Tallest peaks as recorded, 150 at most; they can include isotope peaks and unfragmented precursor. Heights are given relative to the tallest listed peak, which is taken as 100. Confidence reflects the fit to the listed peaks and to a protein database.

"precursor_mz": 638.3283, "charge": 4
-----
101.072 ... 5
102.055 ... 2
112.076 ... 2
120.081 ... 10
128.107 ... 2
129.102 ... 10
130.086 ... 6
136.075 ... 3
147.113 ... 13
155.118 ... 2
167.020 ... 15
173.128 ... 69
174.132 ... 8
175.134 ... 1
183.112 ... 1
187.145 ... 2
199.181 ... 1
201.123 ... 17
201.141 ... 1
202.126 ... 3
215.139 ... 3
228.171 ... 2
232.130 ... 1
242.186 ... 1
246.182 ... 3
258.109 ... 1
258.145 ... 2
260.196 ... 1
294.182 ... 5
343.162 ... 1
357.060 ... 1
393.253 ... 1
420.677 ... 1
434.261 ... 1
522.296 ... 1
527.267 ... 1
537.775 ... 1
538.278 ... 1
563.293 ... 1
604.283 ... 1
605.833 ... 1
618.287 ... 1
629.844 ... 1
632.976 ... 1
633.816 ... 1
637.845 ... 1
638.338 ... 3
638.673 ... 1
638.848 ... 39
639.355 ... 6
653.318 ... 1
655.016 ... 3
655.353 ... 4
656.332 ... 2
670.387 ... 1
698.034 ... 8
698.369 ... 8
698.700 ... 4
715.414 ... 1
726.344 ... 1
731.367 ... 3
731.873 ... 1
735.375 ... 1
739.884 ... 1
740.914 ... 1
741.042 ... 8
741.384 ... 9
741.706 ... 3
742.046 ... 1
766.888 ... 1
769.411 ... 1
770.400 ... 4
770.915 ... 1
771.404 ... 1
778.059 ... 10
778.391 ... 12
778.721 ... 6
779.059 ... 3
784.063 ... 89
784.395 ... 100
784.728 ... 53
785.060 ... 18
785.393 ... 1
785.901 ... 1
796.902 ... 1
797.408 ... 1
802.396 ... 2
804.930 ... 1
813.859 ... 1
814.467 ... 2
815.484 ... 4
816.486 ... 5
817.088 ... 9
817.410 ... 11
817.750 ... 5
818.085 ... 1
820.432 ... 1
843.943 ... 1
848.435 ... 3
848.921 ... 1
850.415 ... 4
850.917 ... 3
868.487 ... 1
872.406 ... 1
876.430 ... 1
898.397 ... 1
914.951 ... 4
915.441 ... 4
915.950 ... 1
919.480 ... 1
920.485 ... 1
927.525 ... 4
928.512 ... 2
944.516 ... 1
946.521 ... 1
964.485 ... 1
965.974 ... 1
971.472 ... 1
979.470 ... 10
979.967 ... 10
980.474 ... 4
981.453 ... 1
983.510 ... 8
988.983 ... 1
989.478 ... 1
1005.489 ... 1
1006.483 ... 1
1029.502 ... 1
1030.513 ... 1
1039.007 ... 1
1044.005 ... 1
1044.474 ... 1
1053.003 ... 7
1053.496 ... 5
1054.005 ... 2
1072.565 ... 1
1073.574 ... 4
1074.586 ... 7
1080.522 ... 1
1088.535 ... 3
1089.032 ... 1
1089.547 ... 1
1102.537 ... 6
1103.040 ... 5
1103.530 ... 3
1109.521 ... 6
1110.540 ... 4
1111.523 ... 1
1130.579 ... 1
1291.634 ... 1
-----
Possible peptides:
- TVEEERTLNPRLTLSC[+57.0215]EEFVK [near certain]
Mods: carbamidomethylation on C16
Theoretical neutral mass: 2549.2796 Da
Precursor error: +1.8 ppm
Share of listed intensity explained: 60%
Protein's organism: Homo sapiens
Interpreted peaks: 147.113 = y1; 246.182 = y2; 393.253 = y3; 522.296 = y4; 898.397 = y7; 739.884 = y12++; 796.902 = y13++; 655.016 = y16+++; 698.034 = y17+++; 741.042 = y18+++; 784.063 = y19+++; 817.088 = y20+++; 201.123 = b2; 770.400 = b13++; 129.102 = y1-H2O; 130.086 = y1-NH3; 228.171 = y2-H2O; 731.367 = y12-NH3++; 1102.537 = y18-NH3++; 183.112 = b2-H2O; 726.344 = b6-H2O; 173.128 = a2; 633.816 = precursor-H2O++++; 187.145 = int(TL-CO); 215.139 = int(TL); 102.055 = imm E; 120.081 = imm F; 174.132 = a2 iso1; 175.134 = a2 iso2; 202.126 = b2 iso1; 655.353 = y16+++ iso1; 698.369 = y17+++ iso1; 698.700 = y17+++ iso2; 731.873 = y12-NH3++ iso1; 784.395 = y19+++ iso1; 784.728 = y19+++ iso2; 785.060 = y19+++ iso3; 797.408 = y13++ iso1; 1103.040 = y18-NH3++ iso1

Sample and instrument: Sample organism: Homo sapiens. Sample details: material: colorectal tissue, microdissected cells (FFPE); clinical group: cancer. Fragmentation mode: HCD.